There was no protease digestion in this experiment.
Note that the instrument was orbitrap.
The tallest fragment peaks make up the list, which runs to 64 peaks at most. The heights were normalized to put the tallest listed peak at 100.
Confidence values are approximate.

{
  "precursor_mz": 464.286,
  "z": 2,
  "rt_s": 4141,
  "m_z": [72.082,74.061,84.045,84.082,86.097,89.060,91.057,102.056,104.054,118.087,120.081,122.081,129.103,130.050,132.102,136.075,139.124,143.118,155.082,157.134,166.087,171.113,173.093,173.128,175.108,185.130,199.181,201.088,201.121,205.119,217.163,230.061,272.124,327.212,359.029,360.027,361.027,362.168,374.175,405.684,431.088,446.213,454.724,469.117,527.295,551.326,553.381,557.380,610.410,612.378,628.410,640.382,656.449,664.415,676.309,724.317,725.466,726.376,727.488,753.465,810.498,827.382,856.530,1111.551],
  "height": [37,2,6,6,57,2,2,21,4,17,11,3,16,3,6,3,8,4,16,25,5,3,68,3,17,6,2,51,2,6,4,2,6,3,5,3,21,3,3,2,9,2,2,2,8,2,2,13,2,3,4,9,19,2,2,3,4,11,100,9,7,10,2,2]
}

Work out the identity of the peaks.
[(72.082, "V immonium"), (84.045, "E-H2O immonium"), (86.097, "L/I immonium"), (102.056, "E immonium"), (118.087, "y(1)"), (143.118, "internal LG-CO"), (157.134, "internal AL-CO"), (171.113, "internal LG"), (173.093, "a(2)"), (175.108, "y(2)"), (185.130, "internal AL"), (201.088, "b(2)"), (551.326, "b(5)-H2O"), (628.410, "y(6)"), (640.382, "b(6)"), (725.466, "a(7)"), (727.488, "y(7)"), (753.465, "b(7)"), (856.530, "y(8)")]

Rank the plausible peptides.
AEVLRALGV (98%)

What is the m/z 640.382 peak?
You are looking at b(6) at m/z 640.382, which corresponds to the first 6 residues (AEVLRA), charge 1+.

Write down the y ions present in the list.
y1, y2, y6, y7 and y8.